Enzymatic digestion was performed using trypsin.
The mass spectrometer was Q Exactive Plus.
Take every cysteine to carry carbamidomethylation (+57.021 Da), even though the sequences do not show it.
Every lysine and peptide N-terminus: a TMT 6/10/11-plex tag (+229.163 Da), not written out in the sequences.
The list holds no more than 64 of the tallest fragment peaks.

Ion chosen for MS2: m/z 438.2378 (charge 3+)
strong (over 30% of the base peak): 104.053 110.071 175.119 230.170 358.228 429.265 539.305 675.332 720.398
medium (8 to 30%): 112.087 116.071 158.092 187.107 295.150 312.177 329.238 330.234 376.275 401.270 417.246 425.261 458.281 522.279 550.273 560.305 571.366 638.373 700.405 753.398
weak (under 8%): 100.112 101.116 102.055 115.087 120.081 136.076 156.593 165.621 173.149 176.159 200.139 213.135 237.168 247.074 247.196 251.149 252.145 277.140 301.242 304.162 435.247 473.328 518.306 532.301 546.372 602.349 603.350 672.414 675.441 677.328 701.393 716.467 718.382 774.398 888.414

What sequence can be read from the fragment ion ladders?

The 3+ precursor ion, m/z 438.2378, has neutral mass 1311.692 Da.

y ions: C-terminus first, starting mass water plus a proton (19.018):
y1 175.119: +156.101 = R
y2 312.177: +137.058 = H
y3 425.261: +113.084 = L/I
y4 539.305: +114.044 = N
y5 638.373: +99.068 = V
y6 753.398: +115.025 = D
Going from the last y ion to the whole peptide (MH+): 559.30 = a gap, not read here

b fragments, read from the N-terminus, starting with one proton (1.007):
b1 358.228: +357.221 = Q with the terminal +229.16
b2 429.265: +71.037 = A
b3 560.305: +131.040 = M
b4 675.332: +115.027 = D
b5 774.398: +99.066 = V

The assignment is QAMDVNLHR, and calculation gives its mass as 1311.692 Da. These steps cannot tell L from I.

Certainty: 99%
Interpreted peaks: 104.053 -> immonium M, 110.071 -> immonium H, 112.087 -> immonium R-17, 156.593 -> y2(2+), 158.092 -> y1-17, 175.119 -> y1, 213.135 -> y3(2+), 230.170 -> whole tag, 247.074 -> MD internal, 251.149 -> LH internal, 295.150 -> y2-17, 312.177 -> y2, 330.234 -> a1, 358.228 -> b1, 401.270 -> a2, 425.261 -> y3, 429.265 -> b2, 522.279 -> y4-17, 539.305 -> y4, 560.305 -> b3, 638.373 -> y5, 675.332 -> b4, 753.398 -> y6, 774.398 -> b5